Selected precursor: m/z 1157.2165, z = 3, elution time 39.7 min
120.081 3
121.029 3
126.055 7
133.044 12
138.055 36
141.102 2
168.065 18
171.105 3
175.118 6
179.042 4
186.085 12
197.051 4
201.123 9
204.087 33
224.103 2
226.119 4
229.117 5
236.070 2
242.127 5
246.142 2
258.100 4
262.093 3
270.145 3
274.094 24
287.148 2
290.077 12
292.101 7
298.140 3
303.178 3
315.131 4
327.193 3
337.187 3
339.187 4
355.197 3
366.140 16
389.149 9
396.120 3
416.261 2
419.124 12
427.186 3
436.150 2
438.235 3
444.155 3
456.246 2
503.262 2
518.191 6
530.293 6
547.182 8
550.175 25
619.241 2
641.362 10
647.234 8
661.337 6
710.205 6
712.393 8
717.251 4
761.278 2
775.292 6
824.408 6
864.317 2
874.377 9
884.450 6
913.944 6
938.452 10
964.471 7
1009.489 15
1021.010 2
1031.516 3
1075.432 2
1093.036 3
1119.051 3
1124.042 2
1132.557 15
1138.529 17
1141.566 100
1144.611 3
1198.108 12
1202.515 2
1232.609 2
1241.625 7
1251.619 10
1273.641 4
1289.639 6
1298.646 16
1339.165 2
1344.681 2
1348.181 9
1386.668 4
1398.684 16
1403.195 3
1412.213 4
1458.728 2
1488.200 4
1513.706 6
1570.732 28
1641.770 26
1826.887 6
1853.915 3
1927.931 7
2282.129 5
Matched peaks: 120.081 (imm F), 133.044 (imm C(cam)), 175.118 (y1), 201.123 (a2), 229.117 (b2), 303.178 (y2), 315.131 (int EAN), 355.197 (int SLPG), 389.149 (b3), 416.261 (y3), 419.124 (int C[Carbamidomethyl]EE), 456.246 (int PGSIT), 518.191 (b4), 547.182 (int C[Carbamidomethyl]EEQ), 619.241 (a5), 641.362 (int PGSITK[Carbamidomethyl]), 647.234 (b5), 775.292 (b6), 824.408 (y6), 913.944 (y15^2+), 938.452 (y7), 964.471 (y16^2+), 1009.489 (y8), 1021.010 (y17^2+), 1075.432 (b9), 1093.036 (y19^2+), 1132.557 (y20-H2O^2+), 1138.529 (y9), 1141.566 (y20^2+), 1198.108 (y21^2+), 1232.609 (y22-H2O^2+), 1241.625 (y22^2+), 1251.619 (y10), 1289.639 (y23-H2O^2+), 1298.646 (y23^2+), 1339.165 (y24-H2O^2+), 1348.181 (y24^2+), 1398.684 (y11), 1403.195 (y25-H2O^2+), 1412.213 (y25^2+), 1513.706 (y12), 1570.732 (y13), 1641.770 (y14), 1826.887 (y15), 1927.931 (y16), 2282.129 (y20)
Sequences that fit:
1. DIC[Carbamidomethyl]EEQVNSLPGSITK[Carbamidomethyl]AGDFLEANYMNLQR (confidence 90%)
Modifications: carbamidomethylation on C3 and carbamidomethylation on K16
Calculated mass: 3468.6290 Da
Intensity explained: 57%
Bonds covered: 25 of 29
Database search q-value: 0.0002
Protein match: Complement C3 (C3, P01024)
Taxon: Homo sapiens
Observed mass: 3468.628 Da

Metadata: This sample is of Homo sapiens origin. Sample details: material: amniotic fluid. Enzyme used for proteolysis: trypsin. MS/MS acquired on Orbitrap Exploris 480.